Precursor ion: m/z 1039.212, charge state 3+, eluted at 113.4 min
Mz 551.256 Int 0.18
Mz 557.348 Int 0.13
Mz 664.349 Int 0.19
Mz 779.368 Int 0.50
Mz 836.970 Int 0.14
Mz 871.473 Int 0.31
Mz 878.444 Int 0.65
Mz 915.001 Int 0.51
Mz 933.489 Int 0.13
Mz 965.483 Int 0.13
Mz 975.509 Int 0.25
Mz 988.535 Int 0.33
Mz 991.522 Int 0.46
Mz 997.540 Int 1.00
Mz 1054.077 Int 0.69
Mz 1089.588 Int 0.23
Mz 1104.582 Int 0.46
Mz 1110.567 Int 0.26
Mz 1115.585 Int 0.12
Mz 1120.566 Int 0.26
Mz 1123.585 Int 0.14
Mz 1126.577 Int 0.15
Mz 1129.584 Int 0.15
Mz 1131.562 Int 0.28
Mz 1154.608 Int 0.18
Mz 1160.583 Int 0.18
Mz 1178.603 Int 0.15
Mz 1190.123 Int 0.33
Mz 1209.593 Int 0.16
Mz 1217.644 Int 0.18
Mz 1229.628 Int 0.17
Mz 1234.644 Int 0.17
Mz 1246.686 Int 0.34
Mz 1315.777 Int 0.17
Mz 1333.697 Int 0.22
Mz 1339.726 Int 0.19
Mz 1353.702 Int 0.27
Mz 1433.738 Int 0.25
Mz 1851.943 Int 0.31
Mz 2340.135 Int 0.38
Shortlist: {"LKPAFIKPYGTVTAANSSFLTDGASAMLIM": "60%"}
Observed mass: 3114.614 Da
Marked peaks:
y(26)++ 1353.702
b(5) 557.348
b(12) 1315.777
b(16)++ 836.970
b(19)++ +SSF 997.540
b(20)++ +L 1054.077
b(17)-H2O++ 871.473
b(18)-H2O++ 915.001
b(19)-H2O++ 988.535
b(24)-NH3++ 1217.644

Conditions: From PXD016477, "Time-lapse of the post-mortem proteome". The sample is from Mus musculus. Sample details: strain: CBB6F1; material: mandible (dentary); genotype: wild type; treatment: post-mortem at 21 °C; time: 24 h post-mortem. Proteolysis was carried out with trypsin. Acquisition instrument: Q Exactive.